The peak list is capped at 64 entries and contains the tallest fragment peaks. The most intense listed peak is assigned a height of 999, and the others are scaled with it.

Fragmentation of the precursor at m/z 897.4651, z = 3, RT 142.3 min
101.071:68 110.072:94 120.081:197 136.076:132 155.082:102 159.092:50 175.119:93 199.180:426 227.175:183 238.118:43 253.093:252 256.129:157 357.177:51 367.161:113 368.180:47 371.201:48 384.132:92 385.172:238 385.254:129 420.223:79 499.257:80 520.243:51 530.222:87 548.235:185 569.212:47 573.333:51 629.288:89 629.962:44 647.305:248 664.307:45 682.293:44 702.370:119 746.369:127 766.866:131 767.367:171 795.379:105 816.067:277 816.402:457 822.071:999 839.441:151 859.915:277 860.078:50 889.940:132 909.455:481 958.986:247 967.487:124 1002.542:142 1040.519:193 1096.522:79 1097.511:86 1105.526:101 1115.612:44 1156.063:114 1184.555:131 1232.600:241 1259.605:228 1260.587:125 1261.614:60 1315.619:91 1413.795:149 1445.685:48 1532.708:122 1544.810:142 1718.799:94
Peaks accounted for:
101.071  immonium Q
110.072  immonium H
136.076  immonium Y
155.082  int. PG
175.119  y1+
199.180  a2+
227.175  b2+
238.118  int. PGT-H2O
256.129  int. PGT
385.172  int. PGTE
385.254  y3+
420.223  y7++
548.235  int. PGTEY
573.333  y5+
647.305  int. PGTEYV
702.370  y6+
766.866  y13++
767.367  y13++ isotope
816.402  y14++
822.071  y22+++
839.441  y7+
859.915  y15++
909.455  y16++
958.986  y17++
967.487  y8+
1040.519  y18++
1096.522  y9+
1232.600  y22++
1259.605  y10+
1445.685  y12+
1532.708  y13+
Sequence: LLPGTEYVVSVSSVYEQHESTPLR
Certainty: 99%
Other candidates: -
Molecular formula: C120H188N30O40; Explained intensity: 66%; Bonds covered: 16 of 23; Organism: Homo sapiens; Measured neutral mass: 2689.373 Da; Residues whose order the peaks leave open: P3-E6, S13-V14, S20-T21, P22-L23

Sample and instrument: The sample is from Homo sapiens. Conditions of this sample: material: formalin-fixed paraffin-embedded tumor tissue; clinical group: diffuse large B-cell lymphoma; mixed: patient tumor and super-SILAC cell line standard; extract: tryptic peptides, strong anion exchange fractionation. Fragmentation was done with HCD.